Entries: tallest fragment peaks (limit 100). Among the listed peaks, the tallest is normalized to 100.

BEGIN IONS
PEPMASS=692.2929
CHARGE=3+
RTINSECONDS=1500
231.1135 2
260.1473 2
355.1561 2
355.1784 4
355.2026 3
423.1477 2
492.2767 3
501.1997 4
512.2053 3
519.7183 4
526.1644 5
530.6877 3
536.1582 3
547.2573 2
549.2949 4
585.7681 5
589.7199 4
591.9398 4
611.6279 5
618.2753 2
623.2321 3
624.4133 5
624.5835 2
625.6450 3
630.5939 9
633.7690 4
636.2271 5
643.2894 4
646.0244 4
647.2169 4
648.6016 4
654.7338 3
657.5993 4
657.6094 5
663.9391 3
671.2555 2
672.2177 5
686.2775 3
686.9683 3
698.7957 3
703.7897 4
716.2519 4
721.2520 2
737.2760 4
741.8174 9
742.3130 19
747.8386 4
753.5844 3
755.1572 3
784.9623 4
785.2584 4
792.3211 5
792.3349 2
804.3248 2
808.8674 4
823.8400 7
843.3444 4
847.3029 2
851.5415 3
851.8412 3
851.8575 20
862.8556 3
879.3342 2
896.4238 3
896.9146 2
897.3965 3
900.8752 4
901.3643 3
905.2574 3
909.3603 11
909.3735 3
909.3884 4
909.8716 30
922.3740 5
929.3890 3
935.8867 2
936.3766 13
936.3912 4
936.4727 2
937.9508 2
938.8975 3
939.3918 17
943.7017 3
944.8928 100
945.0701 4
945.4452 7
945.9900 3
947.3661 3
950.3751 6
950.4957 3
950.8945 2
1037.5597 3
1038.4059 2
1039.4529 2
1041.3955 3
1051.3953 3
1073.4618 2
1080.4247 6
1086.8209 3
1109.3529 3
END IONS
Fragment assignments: 492.2767 = y4, 549.2949 = y5, 633.7690 = y10++, 741.8174 = y12++, 792.3211 = y6, 843.3444 = y14-NH3++, 851.8412 = b15-H2O++, 851.8575 = y14++, 909.3735 = y15++, 922.3740 = y7-NH3, 935.8867 = y16-H2O++, 936.3766 = y16-NH3++, 936.3912 = y16-H2O++ 13C, 939.3918 = y7, 944.8928 = y16++
Rank 1: SVADGYSENNVFY[Phospho]GHHAK - firm
Mods: phosphorylation on Y13 | Chemical formula: C88H124N25O32P | Error: -0.6 ppm | Cleavages seen: 9 of 17 | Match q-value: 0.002 | Protein: WD repeat-containing protein 1 (WDR1, O75083) | Neutral mass: 2073.857 Da | Peptide ends: one end was not made by the enzyme | Order not shown by the fragments: S1-V2, G5-Y6, S7-E8, N9-V11, H15-K18

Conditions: Origin (species): Homo sapiens. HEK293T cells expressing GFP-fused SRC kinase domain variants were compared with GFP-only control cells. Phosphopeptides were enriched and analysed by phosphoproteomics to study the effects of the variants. Sample details: strain: HEK293T; material: cell lysate; extract: TiO2 phosphopeptide enrichment. The digesting enzyme was trypsin.